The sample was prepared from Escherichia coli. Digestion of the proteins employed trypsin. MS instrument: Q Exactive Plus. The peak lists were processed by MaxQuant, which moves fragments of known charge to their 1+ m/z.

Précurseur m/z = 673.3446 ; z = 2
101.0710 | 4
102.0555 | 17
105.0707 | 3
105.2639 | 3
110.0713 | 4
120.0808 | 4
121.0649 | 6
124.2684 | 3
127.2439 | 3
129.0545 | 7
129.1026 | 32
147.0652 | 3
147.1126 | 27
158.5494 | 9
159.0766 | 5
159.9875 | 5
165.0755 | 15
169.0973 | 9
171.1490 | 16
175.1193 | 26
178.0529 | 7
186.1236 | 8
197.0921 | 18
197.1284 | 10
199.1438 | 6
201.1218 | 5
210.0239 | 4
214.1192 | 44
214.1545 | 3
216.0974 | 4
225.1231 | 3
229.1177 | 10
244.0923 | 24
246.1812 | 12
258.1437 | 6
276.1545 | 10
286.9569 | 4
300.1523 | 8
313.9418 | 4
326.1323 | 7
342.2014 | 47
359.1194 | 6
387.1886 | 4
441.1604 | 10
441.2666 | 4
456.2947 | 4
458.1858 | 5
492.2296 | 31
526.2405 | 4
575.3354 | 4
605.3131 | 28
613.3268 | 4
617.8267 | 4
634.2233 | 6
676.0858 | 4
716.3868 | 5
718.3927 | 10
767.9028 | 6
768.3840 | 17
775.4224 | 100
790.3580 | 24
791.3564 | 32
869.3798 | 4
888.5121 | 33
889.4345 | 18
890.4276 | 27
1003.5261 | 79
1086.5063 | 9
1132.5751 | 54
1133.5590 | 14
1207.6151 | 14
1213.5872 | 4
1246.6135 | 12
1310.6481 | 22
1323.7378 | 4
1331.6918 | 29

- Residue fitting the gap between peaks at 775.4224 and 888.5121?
  Gap 113.0897: leucine or isoleucine (L/I), residue mass 113.0841.

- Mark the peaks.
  {"y1 +K": 147.1126, "y2 +E": 276.1545, "y4 +SE": 492.2296, "y5 +L": 605.3131, "y6 +L": 718.3927, "y7 +G": 775.4224, "y8 +L": 888.5121, "y9 +D": 1003.5261, "y10 +E": 1132.5751, "y11 +N": 1246.6135, "b2 +VN": 214.1192, "b4 +ED": 458.1858, "y1-18": 129.1026, "y2-18": 258.1437, "y3-18": 387.1886, "b2-17": 197.0921, "b3-17": 326.1323, "b4-17": 441.1604, "a2": 186.1236, "int LS": 201.1218, "int NE-28": 216.0974, "int DL": 229.1177, "int NE": 244.0923, "int NED": 359.1194, "immonium E": 102.0555}

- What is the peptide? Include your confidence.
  {"VNEDLGLLSEEK": 0.99}

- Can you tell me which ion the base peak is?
  That peak, m/z 775.4224, is y7: the last 7 residues (GLLSEEK), charge 1+.

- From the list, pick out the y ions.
  y1, y2, y4, y5, y6, y7, y8, y9, y10 and y11.